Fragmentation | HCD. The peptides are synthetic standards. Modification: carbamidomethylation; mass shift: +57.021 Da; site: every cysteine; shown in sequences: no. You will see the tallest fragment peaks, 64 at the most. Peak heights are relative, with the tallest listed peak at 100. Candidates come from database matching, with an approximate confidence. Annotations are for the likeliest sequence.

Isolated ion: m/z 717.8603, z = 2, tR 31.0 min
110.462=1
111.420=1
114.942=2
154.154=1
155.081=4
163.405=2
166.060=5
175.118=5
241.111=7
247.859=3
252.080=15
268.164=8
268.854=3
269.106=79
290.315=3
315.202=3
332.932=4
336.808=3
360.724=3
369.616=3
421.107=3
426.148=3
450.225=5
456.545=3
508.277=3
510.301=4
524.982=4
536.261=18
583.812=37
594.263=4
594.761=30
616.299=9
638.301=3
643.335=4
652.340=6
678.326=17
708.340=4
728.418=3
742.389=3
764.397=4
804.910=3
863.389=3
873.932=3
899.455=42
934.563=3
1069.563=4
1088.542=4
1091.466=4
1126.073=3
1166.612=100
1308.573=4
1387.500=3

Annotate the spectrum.
internal PG at 155.081 | y1 at 175.118 | a2 at 241.111 | internal PGL at 268.164 | b2 at 269.106 | y8^2 at 450.225 | b5 at 536.261 | y11^2 at 583.812 | y5 at 616.299 | y12-H2O^2 at 643.335 | y12^2 at 652.340 | y8 at 899.455 | y10 at 1069.563 | y11 at 1166.612

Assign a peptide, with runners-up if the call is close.
MHPGLPSVPTQDR
Conf.: high, 99%
Runners-up: none

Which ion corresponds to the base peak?
At m/z 1166.612: y11, corresponding to the last 11 residues (PGLPSVPTQDR), charge 1+.

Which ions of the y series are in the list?
y1, y5, y8, y10, y11 and y12.

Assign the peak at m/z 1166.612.
The peak at m/z 1166.612 comes from y11, that is, the last 11 residues (PGLPSVPTQDR), charge 1+.

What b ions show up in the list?
b2 and b5.